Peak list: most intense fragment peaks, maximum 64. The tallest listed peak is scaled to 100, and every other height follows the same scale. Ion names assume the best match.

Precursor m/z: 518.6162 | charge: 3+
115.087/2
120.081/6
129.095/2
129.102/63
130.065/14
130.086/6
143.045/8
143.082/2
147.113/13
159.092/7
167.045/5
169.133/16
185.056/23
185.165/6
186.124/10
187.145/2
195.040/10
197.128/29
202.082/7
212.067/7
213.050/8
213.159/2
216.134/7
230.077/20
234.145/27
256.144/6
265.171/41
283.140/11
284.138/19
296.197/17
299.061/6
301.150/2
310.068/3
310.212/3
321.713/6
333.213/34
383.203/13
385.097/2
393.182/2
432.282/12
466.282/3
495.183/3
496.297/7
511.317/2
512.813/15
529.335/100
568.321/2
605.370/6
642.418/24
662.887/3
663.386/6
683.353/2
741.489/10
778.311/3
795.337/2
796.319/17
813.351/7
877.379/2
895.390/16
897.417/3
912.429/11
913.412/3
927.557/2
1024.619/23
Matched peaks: y1 at 147.113, y2 at 234.145, y3 at 333.213, y4 at 432.282, y5 at 529.335, y5²⁺ at 265.171, y6 at 642.418, y6²⁺ at 321.713, y7 at 741.489, y9 at 1024.619, y9²⁺ at 512.813, y11²⁺ at 605.370, y12²⁺ at 662.887, b2 at 230.077, b7 at 813.351, b8 at 912.429, y1-H2O at 129.102, y1-NH3 at 130.086, y2-H2O at 216.134, b2-H2O at 212.067, b2-NH3 at 213.050, b4-NH3 at 385.097, b7-H2O at 795.337, b7-NH3 at 796.319, b8-NH3 at 895.390, a2 at 202.082, int. PV-CO at 169.133, int. VL-CO at 185.165, int. GK at 186.124, int. PV at 197.128, int. VL at 213.159, int. PW-CO at 256.144, int. PW at 284.138, int. PVV at 296.197, int. DGK at 301.150, int. VLP at 310.212, Imm-W at 159.092
Top candidate: DNDGKPWVLPVVSK
Reliability: very strong
Competing matches: none close
Molecular formula: C71H112N18O21
Mass error: +1.2 ppm
Protein: Aspartate aminotransferase (NEMVEDRAFT_v1g246662, A7SPW2)
Position in protein: 43-56
Measured neutral mass: 1552.827 Da
Order taken from the database: D1-N2, G4-K5, P6-W7

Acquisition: Biological source: Nematostella vectensis. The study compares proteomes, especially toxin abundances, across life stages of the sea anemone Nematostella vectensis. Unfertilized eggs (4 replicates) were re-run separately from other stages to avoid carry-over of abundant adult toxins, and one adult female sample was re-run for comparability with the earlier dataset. Digestion enzyme: trypsin. Spectra were acquired by HCD fragmentation; the instrument was Q Exactive.